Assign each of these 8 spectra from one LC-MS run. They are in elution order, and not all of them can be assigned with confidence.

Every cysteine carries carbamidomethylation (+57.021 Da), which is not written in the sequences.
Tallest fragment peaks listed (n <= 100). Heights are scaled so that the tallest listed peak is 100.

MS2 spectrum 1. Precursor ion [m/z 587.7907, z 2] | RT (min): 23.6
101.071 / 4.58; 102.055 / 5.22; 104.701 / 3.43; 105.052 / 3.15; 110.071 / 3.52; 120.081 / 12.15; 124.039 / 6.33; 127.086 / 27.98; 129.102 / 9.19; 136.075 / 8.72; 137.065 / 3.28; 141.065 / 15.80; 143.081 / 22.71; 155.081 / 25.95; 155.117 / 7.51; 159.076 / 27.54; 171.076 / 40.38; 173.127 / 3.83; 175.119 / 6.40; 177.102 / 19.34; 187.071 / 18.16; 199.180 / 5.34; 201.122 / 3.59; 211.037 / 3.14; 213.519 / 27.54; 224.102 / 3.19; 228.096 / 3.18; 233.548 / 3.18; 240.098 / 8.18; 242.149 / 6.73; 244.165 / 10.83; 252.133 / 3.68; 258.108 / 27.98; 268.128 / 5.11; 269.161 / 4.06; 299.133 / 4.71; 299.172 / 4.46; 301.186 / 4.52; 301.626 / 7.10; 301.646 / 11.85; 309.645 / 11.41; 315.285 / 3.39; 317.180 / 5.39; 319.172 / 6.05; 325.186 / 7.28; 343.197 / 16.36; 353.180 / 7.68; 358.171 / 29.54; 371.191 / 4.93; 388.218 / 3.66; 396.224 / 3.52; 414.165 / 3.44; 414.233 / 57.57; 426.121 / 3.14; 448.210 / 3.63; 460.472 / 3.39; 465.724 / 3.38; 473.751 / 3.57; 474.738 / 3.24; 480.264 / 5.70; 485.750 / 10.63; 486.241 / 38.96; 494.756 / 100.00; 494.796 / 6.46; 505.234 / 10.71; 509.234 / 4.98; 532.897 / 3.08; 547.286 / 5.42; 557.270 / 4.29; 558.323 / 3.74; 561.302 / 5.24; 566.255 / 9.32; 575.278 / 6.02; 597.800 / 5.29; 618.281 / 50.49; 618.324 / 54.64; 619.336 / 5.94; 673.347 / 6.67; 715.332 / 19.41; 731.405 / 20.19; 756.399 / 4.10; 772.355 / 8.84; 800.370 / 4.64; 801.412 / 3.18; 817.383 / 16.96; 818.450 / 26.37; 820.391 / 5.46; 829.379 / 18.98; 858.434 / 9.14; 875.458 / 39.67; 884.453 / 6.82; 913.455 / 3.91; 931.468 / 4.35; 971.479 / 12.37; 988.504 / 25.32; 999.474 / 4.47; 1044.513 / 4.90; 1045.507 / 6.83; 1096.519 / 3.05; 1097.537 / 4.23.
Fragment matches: imm E = 102.055 | imm F = 120.081 | y1-18 = 129.102 | a2 = 159.076 | b2 = 187.071 | int(P[+15.9949]GS-18) = 240.098 | y2 = 244.165 | int(P[+15.9949]GS) = 258.108 | int(P[+15.9949]GP) = 268.128 | y3 = 301.186 | int(P[+15.9949]GSI) = 371.191 | y4-18 = 396.224 | y4 = 414.233 | y10-18(2+) = 485.750 | y10-17(2+) = 486.241 | y10(2+) = 494.756 | y5 = 561.302 | int(P[+15.9949]GSIGF) = 575.278 | y6 = 618.324 | y7 = 731.405 | y8-17 = 801.412 | y9-17 = 858.434 | y9 = 875.458 | y10-17 = 971.479 | y10 = 988.504
Proposed peptides:
* GEP[+15.9949]GSIGFP[+15.9949]GPK (confidence 0.70)
* something unlisted (confidence 0.30)
Measured neutral mass: 1173.567 Da

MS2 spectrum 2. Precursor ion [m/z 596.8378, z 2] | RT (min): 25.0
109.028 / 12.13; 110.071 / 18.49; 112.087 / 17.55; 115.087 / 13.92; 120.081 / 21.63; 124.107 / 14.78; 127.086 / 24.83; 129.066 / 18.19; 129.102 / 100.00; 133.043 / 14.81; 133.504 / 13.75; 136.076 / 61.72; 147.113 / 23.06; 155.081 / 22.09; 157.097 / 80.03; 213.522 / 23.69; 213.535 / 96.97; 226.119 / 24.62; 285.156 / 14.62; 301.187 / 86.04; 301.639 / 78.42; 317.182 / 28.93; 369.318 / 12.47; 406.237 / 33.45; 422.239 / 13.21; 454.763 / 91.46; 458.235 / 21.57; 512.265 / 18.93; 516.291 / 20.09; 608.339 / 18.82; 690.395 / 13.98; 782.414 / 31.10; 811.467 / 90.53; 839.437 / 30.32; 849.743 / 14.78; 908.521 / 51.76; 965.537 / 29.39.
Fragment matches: int(GP-28) = 127.086 | int(AG) = 129.066 | a2 = 129.102 | y1 = 147.113 | int(GP) = 155.081 | b2 = 157.097 | int(AGP) = 226.119 | b4 = 285.156 | y3 = 301.187 | y9(2+) = 406.237 | y10(2+) = 454.763 | y9 = 811.467 | y10 = 908.521 | y11 = 965.537
Proposed peptides:
* GVAGPP[+15.9949]GAVGLPGK (confidence 0.30)
* something unlisted (confidence 0.70)
Measured neutral mass: 1191.661 Da

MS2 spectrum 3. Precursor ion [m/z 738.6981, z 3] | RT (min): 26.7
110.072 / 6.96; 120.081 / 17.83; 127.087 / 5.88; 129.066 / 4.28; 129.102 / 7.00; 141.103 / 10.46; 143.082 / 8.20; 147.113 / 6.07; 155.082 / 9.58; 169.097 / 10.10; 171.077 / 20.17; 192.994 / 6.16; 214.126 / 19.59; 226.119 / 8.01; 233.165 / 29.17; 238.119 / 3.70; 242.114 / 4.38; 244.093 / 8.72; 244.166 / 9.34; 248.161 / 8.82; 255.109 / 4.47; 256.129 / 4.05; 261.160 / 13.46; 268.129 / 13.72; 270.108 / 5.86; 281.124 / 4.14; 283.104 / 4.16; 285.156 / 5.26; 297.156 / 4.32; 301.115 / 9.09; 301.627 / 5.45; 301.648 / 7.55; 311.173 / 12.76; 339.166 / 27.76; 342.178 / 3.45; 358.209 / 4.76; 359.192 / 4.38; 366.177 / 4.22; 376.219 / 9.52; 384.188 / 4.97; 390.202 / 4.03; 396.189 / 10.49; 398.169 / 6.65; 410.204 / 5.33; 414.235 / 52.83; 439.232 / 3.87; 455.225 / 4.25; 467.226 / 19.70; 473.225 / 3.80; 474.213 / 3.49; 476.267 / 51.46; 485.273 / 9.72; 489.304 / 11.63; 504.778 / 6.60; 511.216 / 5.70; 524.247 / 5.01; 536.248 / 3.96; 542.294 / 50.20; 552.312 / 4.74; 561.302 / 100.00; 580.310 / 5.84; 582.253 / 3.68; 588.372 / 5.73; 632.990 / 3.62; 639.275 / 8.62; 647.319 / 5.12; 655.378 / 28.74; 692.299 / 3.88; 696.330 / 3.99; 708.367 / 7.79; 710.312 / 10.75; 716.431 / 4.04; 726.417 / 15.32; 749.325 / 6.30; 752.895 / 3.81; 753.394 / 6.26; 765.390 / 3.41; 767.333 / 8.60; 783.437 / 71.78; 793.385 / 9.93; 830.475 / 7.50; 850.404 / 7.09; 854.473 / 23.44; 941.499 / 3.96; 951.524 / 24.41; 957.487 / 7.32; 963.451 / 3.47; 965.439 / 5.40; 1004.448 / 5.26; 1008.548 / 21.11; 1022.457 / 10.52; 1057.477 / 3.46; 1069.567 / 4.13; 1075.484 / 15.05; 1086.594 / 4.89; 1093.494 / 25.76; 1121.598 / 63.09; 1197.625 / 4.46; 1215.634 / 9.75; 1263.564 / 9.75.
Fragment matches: int(GP-28) = 127.087 | int(AG) = 129.066 | y1-18 = 129.102 | int(PA-28) = 141.103 | int(AA) = 143.082 | y1 = 147.113 | int(GP) = 155.082 | int(PA) = 169.097 | int(P[+15.9949]G) = 171.077 | int(AGP) = 226.119 | int(GPT-18) = 238.119 | int(P[+15.9949]GA) = 242.114 | b3 = 244.093 | y2 = 244.166 | int(GPT) = 256.129 | int(GPP[+15.9949]) = 268.129 | b4-18 = 283.104 | int(AAGP) = 297.156 | b4 = 301.115 | int(AGPP[+15.9949]) = 339.166 | int(P[+15.9949]GPAG) = 396.189 | b5 = 398.169 | int(PP[+15.9949]GAA) = 410.204 | y4 = 414.235 | int(PP[+15.9949]GAAG) = 467.226 | y11(2+) = 476.267 | y5 = 485.273 | y12(2+) = 504.778 | b6 = 511.216 | y6 = 542.294 | y13(2+) = 561.302 | b8 = 639.275 | y7 = 655.378 | b9-18 = 692.299 | b9 = 710.312 | y8 = 726.417 | b10-18 = 749.325 | y18(2+) = 752.895 | y18(2+) isotope = 753.394 | b10 = 767.333 | y9 = 783.437 | y10 = 854.473 | y11 = 951.524 | y23(2+) = 957.487 | b12 = 965.439 | b13-18 = 1004.448 | y12 = 1008.548 | b13 = 1022.457 | b14-18 = 1075.484 | b14 = 1093.494 | y13 = 1121.598 | b16 = 1263.564
Proposed peptides:
* GDAGPP[+15.9949]GAAGPTGAP[+15.9949]GPAGALGAP[+15.9949]GPK (confidence 0.70)
* something unlisted (confidence 0.30)
Measured neutral mass: 2213.072 Da

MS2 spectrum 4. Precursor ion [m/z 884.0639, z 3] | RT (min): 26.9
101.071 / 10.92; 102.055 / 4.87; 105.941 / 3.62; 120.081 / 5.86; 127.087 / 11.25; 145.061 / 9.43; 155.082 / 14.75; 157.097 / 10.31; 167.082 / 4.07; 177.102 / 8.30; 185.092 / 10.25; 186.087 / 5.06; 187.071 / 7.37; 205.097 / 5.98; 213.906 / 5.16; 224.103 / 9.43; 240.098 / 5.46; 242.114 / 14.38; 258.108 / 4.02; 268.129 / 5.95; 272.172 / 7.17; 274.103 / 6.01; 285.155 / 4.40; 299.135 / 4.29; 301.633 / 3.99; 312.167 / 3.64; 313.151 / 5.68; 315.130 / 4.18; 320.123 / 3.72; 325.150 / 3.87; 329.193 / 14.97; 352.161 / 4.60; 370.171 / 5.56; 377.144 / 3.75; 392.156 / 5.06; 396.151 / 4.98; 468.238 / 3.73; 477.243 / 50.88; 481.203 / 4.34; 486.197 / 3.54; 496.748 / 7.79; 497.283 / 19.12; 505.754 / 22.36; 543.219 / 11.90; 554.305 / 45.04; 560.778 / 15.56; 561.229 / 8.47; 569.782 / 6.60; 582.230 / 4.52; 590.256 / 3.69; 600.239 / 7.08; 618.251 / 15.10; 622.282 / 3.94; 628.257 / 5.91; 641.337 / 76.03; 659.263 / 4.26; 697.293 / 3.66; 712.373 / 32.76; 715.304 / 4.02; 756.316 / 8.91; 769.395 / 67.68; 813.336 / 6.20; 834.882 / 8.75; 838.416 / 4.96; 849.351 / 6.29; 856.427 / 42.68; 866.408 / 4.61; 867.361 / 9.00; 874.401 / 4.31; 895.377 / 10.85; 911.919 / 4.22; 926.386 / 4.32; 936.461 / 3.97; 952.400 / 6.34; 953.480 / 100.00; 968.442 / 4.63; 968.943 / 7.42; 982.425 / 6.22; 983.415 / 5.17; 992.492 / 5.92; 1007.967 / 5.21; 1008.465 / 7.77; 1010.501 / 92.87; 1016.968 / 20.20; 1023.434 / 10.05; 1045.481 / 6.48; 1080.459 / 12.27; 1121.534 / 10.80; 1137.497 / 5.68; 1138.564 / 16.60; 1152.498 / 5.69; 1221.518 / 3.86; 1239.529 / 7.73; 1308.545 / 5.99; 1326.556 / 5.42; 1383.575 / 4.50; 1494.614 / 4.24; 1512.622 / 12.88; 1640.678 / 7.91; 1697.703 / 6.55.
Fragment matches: no assignments
Proposed peptides: not identified
Measured neutral mass: 2649.170 Da

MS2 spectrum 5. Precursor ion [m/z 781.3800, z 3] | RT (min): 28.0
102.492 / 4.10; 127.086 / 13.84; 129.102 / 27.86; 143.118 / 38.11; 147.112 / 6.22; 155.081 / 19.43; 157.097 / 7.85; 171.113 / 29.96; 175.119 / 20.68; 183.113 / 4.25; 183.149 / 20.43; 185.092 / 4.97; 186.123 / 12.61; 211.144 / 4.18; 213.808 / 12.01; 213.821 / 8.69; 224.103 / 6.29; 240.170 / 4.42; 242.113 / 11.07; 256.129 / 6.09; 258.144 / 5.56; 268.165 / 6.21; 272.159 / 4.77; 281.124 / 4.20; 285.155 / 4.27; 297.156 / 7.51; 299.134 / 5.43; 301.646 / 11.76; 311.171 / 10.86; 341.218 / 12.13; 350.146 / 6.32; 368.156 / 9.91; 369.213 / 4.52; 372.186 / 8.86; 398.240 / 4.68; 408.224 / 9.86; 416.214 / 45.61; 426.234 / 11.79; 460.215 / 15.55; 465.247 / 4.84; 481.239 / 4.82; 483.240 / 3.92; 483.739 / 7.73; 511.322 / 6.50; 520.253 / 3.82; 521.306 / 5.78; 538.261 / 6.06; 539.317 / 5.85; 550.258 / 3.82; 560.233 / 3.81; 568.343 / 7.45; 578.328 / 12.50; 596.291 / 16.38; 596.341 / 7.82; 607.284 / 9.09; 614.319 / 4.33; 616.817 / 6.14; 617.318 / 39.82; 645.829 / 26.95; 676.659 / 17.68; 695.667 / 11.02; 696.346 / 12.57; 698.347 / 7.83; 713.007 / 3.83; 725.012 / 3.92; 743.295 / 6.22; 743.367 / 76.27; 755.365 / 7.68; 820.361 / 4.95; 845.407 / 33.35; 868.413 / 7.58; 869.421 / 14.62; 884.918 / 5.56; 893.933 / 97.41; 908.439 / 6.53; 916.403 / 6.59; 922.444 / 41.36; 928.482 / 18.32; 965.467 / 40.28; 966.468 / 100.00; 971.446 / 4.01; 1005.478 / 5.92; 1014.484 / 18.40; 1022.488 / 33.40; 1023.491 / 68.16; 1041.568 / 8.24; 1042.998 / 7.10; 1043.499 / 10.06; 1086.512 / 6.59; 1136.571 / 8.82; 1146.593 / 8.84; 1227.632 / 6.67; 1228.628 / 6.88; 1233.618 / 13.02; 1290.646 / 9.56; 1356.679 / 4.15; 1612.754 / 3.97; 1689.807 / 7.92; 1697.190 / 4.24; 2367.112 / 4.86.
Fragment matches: a2 = 143.118 | b2 = 171.113 | y1 = 175.119 | int(SGP-18) = 224.103 | int(SGP) = 242.113 | b3 = 258.144 | b4-18 = 297.156 | int(GPSG) = 299.134 | y7(2+) = 372.186 | y4 = 460.215 | b6-18 = 481.239 | b7-18 = 538.261 | int(PP[+15.9949]GYE) = 560.233 | y12(2+) = 614.319 | y21(3+) = 695.667 | y7 = 743.367 | y16(2+) = 845.407 | y17(2+) = 893.933 | y18(2+) = 922.444 | y9 = 928.482 | y20-18(2+) = 1005.478 | y20(2+) = 1014.484 | y10 = 1041.568 | y21(2+) = 1042.998 | y21(2+) isotope = 1043.499 | y22(2+) = 1086.512 | y12 = 1227.632 | y12 isotope = 1228.628 | y13 = 1356.679 | y16 = 1689.807
Proposed peptides:
* GLSGPSGPP[+15.9949]GYEGEIGKP[+15.9949]GLP[+15.9949]GDR (confidence 0.70)
* something unlisted (confidence 0.30)
Measured neutral mass: 2341.118 Da

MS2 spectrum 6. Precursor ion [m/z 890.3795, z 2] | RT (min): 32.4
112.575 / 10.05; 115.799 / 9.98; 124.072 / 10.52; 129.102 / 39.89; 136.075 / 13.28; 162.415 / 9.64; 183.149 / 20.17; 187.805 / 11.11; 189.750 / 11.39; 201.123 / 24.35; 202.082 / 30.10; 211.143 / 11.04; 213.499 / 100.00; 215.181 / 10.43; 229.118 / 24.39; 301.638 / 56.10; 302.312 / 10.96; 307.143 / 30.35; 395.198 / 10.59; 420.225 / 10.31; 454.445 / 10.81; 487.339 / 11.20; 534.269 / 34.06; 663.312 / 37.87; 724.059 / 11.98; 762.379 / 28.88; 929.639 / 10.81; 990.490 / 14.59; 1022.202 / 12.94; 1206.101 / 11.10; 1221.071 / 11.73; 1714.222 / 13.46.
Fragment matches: y1-18 = 129.102 | b2 = 202.082 | y2 = 307.143 | y3 = 420.225 | y4 = 534.269 | y5 = 663.312 | y6 = 762.379 | y8 = 990.490
Proposed peptides:
* NSNEDDNDIVENLCK selected as M+1 (confidence 0.99)
Backbone bonds with an ion: 7 of 14
Species: Xenopus laevis
Measured neutral mass: 1778.744 Da (M+1 peak)
Order not fixed by the main ion series: N1-S2, N3-N7, D8-I9, C14-K15

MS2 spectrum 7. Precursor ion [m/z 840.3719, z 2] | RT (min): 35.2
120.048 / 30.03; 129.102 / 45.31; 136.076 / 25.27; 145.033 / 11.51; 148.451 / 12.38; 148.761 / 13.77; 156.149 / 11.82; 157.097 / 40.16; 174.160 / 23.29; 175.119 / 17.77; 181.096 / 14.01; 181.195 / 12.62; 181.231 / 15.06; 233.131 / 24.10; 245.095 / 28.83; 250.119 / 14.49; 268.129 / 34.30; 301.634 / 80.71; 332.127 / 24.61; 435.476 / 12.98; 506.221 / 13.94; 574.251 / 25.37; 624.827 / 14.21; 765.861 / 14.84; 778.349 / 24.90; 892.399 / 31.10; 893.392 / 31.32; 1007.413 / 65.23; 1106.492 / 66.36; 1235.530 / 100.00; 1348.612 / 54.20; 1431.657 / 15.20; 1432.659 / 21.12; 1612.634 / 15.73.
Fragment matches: imm Y = 136.076 | a2 = 157.097 | y1 = 175.119 | int(PM[+15.9949]) = 245.095 | b3-64 = 268.129 | b3 = 332.127 | b5 = 574.251 | y5 = 778.349 | y6 = 892.399 | y7 = 1007.413 | y8 = 1106.492 | y9 = 1235.530 | y10 = 1348.612 | y11-64 = 1431.657 | y11-64 isotope = 1432.659
Proposed peptides:
* SPM[+15.9949]IEVN[+0.9840]NYYYNR (confidence 0.50)
* SPM[+15.9949]IEVNN[+0.9840]YYYNR (confidence 0.35)
* SP[+15.9949]MIEVNN[+0.9840]YYYNR (confidence 0.10)
Measured neutral mass: 1678.729 Da

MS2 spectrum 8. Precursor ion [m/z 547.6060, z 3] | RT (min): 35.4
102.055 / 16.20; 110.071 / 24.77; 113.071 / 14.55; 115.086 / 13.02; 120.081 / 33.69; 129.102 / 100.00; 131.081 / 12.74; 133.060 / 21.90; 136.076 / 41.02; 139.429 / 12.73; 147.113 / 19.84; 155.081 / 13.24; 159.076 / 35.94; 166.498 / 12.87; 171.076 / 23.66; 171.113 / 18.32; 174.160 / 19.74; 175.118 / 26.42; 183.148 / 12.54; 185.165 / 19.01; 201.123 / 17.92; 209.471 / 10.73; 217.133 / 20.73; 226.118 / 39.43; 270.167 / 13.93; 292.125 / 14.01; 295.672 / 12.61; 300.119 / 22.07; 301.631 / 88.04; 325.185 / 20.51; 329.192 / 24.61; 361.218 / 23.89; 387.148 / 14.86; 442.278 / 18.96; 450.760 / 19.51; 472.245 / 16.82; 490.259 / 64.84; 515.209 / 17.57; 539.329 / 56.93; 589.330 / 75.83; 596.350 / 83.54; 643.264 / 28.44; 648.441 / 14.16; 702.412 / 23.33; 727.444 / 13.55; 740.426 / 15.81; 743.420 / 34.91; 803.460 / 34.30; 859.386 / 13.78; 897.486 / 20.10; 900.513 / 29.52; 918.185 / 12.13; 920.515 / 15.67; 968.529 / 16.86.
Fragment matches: imm E = 102.055 | imm F = 120.081 | a2 = 131.081 | b2 = 159.076 | y1 = 175.118 | int(AGP) = 226.118 | y5(2+) = 270.167 | int(P[+15.9949]GE) = 300.119 | int(GPLG) = 325.185 | y3 = 329.192 | int(P[+15.9949]GES) = 387.148 | y4 = 442.278 | int(P[+15.9949]GESGA) = 515.209 | y5 = 539.329 | y6 = 596.350 | y7 = 743.420 | y9 = 897.486 | y10 = 968.529
Proposed peptides:
* GTP[+15.9949]GESGAAGPFGPLGPR (confidence 0.65)
* something unlisted (confidence 0.35)
Measured neutral mass: 1639.796 Da

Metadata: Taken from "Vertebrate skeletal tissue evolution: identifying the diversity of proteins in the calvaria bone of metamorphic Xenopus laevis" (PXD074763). The sample analysed here came from Xenopus laevis. Stage NF60 calvaria cleaned with collagenase/trypsin and dried, chondroitinase-treated, then extracted sequentially with 4 M guanidine (E1) and 0.5 M EDTA (E2). SP3 cleanup and trypsin digestion, reversed-phase nanoLC on UltiMate 3000 with Q Exactive HF-X, HCD. Sample conditions: material: calvaria bone (frontoparietal); time: stage NF60 (metamorphic tadpole). Digestion enzyme: trypsin. Instrument = Q Exactive HF-X; fragmentation = HCD.